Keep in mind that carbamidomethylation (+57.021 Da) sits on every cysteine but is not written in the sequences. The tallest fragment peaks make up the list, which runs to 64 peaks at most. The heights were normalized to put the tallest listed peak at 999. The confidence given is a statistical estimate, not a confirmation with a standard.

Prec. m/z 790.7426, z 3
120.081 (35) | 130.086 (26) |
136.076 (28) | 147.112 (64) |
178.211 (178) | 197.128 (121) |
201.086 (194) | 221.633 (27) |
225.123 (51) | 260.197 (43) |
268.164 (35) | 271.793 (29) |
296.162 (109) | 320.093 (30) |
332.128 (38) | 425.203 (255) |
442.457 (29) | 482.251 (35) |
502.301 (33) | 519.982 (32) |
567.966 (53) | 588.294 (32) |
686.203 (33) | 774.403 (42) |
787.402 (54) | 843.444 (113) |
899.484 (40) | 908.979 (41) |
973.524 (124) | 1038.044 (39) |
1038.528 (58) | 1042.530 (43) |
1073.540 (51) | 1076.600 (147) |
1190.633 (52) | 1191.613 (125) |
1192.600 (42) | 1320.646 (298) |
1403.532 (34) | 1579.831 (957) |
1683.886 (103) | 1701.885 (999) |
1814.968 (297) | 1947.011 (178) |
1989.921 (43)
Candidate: (-17.03)-QAIEEVEVLNSDDSINRKSLK
Estimated confidence: very likely
Modifications: cyclisation to pyroglutamate on the N-terminus; Precursor mass error: -0.6 ppm; Intensity explained: 14%; Species: Trichoplusia ni; Neutral mass: 2369.206 Da; Order not shown by the fragments: Q1-I3, V6-S19
Annotated peaks:
m/z 147.112: y1
m/z 260.197: y2
m/z 908.979: y16²⁺
m/z 973.524: y17²⁺
m/z 1038.044: y18²⁺
m/z 296.162: b3
m/z 425.203: b4
m/z 130.086: y1-NH3
m/z 268.164: a3

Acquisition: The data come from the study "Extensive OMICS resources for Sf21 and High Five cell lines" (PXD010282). Species in the dataset: Spodoptera frugiperda and Trichoplusia ni. The sample: strain: High Five; material: cells; extract: tryptic peptides, high pH reversed-phase prefractionated; method: MaxQuant Andromeda peak list, HCD FTMS. Digestion enzyme: trypsin. These are deconvoluted peaks, so an ion of higher charge, the precursor included, can appear at its 1+ m/z.